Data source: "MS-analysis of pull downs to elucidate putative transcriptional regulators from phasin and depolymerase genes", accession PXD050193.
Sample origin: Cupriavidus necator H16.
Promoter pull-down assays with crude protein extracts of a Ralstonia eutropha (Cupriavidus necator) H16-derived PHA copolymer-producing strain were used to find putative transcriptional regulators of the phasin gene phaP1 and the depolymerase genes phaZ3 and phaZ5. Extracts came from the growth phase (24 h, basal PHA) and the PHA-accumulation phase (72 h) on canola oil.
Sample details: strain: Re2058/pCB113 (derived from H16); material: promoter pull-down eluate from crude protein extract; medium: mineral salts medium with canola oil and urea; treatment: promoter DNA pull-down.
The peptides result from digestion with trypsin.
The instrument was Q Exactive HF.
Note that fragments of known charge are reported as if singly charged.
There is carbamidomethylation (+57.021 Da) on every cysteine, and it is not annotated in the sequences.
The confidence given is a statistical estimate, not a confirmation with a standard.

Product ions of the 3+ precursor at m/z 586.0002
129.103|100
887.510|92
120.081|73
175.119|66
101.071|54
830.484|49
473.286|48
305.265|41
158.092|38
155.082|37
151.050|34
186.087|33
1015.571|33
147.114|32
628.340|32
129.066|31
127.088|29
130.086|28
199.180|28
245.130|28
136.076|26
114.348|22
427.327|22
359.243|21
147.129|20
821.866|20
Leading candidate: SNKGQLLQGPFLNALR
Est. probability: 90%
Modified residues: none; Chemical formula: C78H130N24O22; Theoretical neutral mass: 1754.9792 Da; Mass error: -0.2 ppm; Matched intensity: 61%; Measured neutral mass: 1754.979 Da; Residues the ladder does not order: S1-L6, P10-L12, A14-L15
Fragment matches:
101.071: imm Q
120.081: imm F
127.088: internal-GP-CO
155.082: internal-GP
158.092: y1-NH3
175.119: y1
186.087: internal-GQ
245.130: internal-PF
359.243: y3
473.286: y4
628.340: b6
830.484: y7
887.510: y8
1015.571: y9